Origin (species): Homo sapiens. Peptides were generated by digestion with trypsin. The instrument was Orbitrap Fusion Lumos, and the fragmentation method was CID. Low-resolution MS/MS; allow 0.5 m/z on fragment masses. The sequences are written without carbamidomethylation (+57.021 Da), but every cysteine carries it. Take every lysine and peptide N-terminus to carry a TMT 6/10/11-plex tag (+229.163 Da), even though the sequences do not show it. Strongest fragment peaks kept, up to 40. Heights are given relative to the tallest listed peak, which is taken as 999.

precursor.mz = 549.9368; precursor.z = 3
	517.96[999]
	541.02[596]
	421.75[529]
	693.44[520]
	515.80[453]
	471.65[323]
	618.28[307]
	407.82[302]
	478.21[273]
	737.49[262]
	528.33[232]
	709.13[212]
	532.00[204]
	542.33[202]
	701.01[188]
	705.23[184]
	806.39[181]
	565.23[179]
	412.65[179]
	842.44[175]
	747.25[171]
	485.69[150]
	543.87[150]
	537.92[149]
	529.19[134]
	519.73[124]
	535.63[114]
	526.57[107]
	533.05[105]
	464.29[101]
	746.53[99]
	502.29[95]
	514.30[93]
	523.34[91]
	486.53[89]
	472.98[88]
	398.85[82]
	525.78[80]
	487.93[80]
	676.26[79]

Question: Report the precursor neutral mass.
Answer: Result 1646.789 Da; calc: (m/z − 1.00728) × 3.

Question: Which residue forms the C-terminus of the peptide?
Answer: Arginine (R)

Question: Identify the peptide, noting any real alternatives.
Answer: QMESHIQSTSDR
Reliability: 0.99

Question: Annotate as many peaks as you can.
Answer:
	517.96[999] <n/a>
	541.02[596] <n/a>
	421.75[529] <b5(2+)>
	693.44[520] <y6>
	515.80[453] <y9(2+)>
	471.65[323] <n/a>
	618.28[307] <b3>
	407.82[302] <n/a>
	478.21[273] <y4>
	737.49[262] <b11(2+)>
	528.33[232] <n/a>
	709.13[212] <n/a>
	532.00[204] <n/a>
	542.33[202] <b7(2+)>
	701.01[188] <n/a>
	705.23[184] <n/a>
	806.39[181] <y7>
	565.23[179] <y5>
	412.65[179] <n/a>
	842.44[175] <b5>
	747.25[171] <n/a>
	485.69[150] <n/a>
	543.87[150] <n/a>
	537.92[149] <n/a>
	529.19[134] <n/a>
	519.73[124] <n/a>
	535.63[114] <n/a>
	526.57[107] <n/a>
	533.05[105] <n/a>
	464.29[101] <n/a>
	746.53[99] <n/a>
	502.29[95] <n/a>
	514.30[93] <n/a>
	523.34[91] <n/a>
	486.53[89] <n/a>
	472.98[88] <n/a>
	398.85[82] <n/a>
	525.78[80] <n/a>
	487.93[80] <n/a>
	676.26[79] <y6-NH3>